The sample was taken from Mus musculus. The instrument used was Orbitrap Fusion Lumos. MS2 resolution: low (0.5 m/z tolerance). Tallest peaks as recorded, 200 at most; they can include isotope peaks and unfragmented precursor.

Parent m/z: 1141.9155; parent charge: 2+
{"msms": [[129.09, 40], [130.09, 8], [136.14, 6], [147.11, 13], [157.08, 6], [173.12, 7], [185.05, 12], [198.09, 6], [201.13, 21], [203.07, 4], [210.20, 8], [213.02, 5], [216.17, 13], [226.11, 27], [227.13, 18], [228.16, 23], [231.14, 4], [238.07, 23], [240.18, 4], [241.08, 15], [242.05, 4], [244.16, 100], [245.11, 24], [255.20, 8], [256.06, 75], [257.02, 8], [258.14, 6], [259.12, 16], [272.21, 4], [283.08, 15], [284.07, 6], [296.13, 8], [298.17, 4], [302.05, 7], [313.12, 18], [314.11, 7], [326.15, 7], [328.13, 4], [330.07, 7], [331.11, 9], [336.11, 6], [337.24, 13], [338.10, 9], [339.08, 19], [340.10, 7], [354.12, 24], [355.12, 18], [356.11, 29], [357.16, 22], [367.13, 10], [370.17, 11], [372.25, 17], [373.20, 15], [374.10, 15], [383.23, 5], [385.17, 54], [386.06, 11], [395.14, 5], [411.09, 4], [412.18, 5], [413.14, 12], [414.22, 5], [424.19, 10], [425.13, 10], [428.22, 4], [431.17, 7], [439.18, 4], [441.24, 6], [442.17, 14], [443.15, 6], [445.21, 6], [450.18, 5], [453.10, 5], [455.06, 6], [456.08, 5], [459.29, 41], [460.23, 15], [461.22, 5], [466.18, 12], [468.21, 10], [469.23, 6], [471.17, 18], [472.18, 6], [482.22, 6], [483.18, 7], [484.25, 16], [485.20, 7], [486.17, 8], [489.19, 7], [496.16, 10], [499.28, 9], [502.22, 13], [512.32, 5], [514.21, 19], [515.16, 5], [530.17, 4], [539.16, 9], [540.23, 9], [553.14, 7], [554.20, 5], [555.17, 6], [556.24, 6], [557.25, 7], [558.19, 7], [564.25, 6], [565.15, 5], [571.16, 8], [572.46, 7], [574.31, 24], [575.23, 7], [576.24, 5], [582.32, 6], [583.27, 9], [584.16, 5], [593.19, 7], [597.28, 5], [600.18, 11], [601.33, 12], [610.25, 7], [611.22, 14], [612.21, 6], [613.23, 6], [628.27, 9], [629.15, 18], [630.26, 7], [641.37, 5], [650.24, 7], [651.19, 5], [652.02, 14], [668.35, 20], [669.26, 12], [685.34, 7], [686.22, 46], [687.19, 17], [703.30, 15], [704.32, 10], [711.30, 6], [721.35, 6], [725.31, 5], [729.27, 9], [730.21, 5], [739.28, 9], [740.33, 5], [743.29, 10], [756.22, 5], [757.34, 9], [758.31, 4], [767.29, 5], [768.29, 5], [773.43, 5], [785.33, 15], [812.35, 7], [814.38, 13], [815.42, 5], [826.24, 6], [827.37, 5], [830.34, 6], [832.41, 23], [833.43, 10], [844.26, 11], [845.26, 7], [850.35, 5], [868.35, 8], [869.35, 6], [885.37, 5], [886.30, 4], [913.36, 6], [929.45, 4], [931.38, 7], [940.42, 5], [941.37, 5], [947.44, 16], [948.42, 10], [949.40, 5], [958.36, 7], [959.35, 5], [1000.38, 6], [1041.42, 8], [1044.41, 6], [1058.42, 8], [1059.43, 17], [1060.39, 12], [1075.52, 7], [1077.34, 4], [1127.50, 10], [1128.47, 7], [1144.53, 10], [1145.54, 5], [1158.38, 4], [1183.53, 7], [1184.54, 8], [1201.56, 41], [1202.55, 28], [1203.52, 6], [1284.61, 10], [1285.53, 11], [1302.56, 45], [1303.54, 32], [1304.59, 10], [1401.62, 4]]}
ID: SDAEEDGVT(ph)GS(ph)QDEEDSKPK
Match probability: 50%
Next best: S(ph)DAEEDGVTGS(ph)QDEEDSKPK - 50%
Precursor neutral mass: 2281.816 Da
Peak identities under the best match:
y2+: 244.16
b3-H2O+: 256.06
b4-H2O+: 385.17
b7-H2O+: 686.22
y11-H3PO4+: 1201.56
y4+: 459.29
y1-H2O+: 129.09
y11-H3PO4+ M+1: 1202.55
y2-H2O+: 226.11
y5+: 574.31
y7+: 832.41
b5-H2O+: 514.21
b6-H2O+: 629.15
b7-H2O+ M+1: 687.19
y3+: 372.25
y8+: 947.44
y4+ M+1: 460.23
b8-H2O+: 785.33
y6+: 703.30
y7-H2O+: 814.38
y1+: 147.11
b2-H2O+: 185.05
b4-H2O+ M+1: 386.06
y8+ M+1: 948.42
y7+ M+1: 833.43
y10-H3PO4+: 1144.53
b10+: 1041.42
y6-H2O+: 685.34
b6-H2O+ M+1: 630.26
y5+ M+1: 575.23
y9+: 1075.52
y4-H2O+: 441.24
b5-H2O+ M+1: 515.16
y10-H3PO4+ M+1: 1145.54
b2+: 203.07
y8-H2O+: 929.45